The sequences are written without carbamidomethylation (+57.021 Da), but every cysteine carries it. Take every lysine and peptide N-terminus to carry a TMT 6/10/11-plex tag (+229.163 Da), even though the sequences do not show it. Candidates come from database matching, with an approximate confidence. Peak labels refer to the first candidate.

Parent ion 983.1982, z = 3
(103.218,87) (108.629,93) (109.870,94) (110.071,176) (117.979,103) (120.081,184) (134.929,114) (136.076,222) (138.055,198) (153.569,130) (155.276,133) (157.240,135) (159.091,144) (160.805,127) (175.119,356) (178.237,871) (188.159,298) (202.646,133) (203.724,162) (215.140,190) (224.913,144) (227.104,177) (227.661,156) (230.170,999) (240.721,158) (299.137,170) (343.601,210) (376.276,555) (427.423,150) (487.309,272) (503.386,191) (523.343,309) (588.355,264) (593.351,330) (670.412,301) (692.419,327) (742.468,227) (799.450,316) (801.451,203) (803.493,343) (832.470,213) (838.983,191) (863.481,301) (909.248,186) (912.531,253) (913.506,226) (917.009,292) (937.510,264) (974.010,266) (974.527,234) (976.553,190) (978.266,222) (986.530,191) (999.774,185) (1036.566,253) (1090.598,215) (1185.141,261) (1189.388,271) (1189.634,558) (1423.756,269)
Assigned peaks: y(1) 376.276; y(2) 523.343; y(3) 670.412; y(4) 799.450; y(5) 912.531; y(15)++ 986.530; b(3) 593.351; b(4) 692.419; b(6) 863.481; b(7) 976.553; b(8) 1090.598; y(10)-NH3 1423.756; immonium F 120.081; immonium Y 136.076; intact tag 230.170
Interpretation: TVYVGNLNSQTTTADQLLEFFK (prob. 90%)
PTMs: only the fixed ones | Elemental formula: C128[13C]8H213N29[15N]2O41 | Calculated monoisotopic mass: 2946.5744 Da | Mass error: -0.6 ppm | Share of listed intensity explained: 34% | Bonds covered: 10 of 21 | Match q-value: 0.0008 | Source protein: RRM domain-containing protein (SREK1, A0ABI7Z2X8)

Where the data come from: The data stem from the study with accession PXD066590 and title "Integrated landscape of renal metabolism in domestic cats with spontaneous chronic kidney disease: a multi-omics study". Organism: Felis catus. Sample details: material: kidney medulla. Cleavage enzyme: trypsin. MS instrument: Orbitrap Fusion Lumos.